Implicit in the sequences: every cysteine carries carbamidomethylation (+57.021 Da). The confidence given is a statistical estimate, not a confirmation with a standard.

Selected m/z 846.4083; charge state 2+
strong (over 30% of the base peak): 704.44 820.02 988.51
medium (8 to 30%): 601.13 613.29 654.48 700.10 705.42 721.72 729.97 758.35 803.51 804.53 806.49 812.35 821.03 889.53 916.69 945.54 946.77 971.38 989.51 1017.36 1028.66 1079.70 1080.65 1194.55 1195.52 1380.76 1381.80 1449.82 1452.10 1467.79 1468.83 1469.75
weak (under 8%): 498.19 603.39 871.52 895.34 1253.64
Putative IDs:
1. SHSWDYLVPMSELK (confidence 99%)
Elemental formula: C77H114N18O23S
Monoisotopic mass: 1690.8025 Da
Matched intensity: 66%
Protein: Probable inactive allantoicase (Allc, Q9JHX6)
Protein's organism: Mus musculus
Precursor neutral mass: 1690.802 Da
Identified fragments: 498.19 (b4), 613.29 (b5), 704.44 (y6), 705.42 (y6 iso1), 758.35 (b6-H2O), 803.51 (y7), 804.53 (y7 iso1), 871.52 (b7-H2O), 889.53 (b7), 916.69 (y8), 988.51 (b8), 989.51 (b8 iso1), 1079.70 (y9), 1080.65 (y9 iso1), 1194.55 (y10), 1195.52 (y10 iso1), 1380.76 (y11), 1381.80 (y11 iso1), 1449.82 (y12-H2O), 1467.79 (y12), 1468.83 (y12 iso1)

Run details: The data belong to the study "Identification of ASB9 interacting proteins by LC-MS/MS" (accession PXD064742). Source species: Mus musculus. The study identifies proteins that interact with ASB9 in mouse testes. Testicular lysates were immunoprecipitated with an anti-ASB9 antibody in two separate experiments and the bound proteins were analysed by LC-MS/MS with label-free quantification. Sample details: material: testis lysate; treatment: immunoprecipitation with anti-ASB9 antibody; extract: ASB9 immunoprecipitate, in-gel digest. The peptides come from proteins digested with trypsin. Measured on LTQ Orbitrap Velos. Fragment m/z values are accurate only to about 0.5.